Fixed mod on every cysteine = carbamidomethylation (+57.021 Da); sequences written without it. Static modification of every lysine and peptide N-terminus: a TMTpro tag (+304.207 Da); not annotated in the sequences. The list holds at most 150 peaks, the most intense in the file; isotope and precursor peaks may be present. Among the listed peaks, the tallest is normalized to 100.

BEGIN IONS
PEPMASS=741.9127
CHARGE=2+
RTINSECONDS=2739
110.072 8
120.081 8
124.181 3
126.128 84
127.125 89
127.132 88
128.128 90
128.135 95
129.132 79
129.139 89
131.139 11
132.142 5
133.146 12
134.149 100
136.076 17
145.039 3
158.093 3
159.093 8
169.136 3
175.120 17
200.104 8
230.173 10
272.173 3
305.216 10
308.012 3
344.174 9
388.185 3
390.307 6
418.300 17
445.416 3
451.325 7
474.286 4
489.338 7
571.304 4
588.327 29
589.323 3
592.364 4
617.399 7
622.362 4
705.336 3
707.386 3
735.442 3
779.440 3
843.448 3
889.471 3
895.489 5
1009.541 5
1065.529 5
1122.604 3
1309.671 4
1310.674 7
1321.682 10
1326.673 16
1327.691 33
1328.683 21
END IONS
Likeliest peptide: LAQYDNLWR (confidence 0.90)
Molecular formula: C62[13C]7H104N16[15N]2O18; Mass error: +10.6 ppm; Bond coverage: 6 of 8; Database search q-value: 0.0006; Protein match: Mitochondrial dynamics protein MID51 (Mief1, Q8BGV8); Position in protein: 330-338; Species: Mus musculus; Neutral mass: 1481.811 Da; Order taken from the database: Y4-D5, L7-W8
Peak labels:
ion	m/z
reporter	134.149
reporter	128.135
reporter	128.128
reporter	129.139
reporter	127.125
reporter	127.132
reporter	126.128
reporter	129.132
y4	588.327
b1	418.300
immonium Y	136.076
y1	175.120
reporter	133.146
reporter	131.139
whole tag	305.216
y2-17	344.174
immonium W	159.093
AQ internal	200.104
b2	489.338
b3	617.399
a1	390.307
b6	1009.541
b5	895.489
reporter	132.142
y8	1065.529
y4-17	571.304
y3	474.286
y1-17	158.093

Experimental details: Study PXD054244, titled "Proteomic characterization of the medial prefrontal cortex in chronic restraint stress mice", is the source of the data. The biological source of the sample is Mus musculus. Sample conditions: material: medial prefrontal cortex. Enzyme used for proteolysis: trypsin. Spectrometer: Orbitrap Fusion Lumos.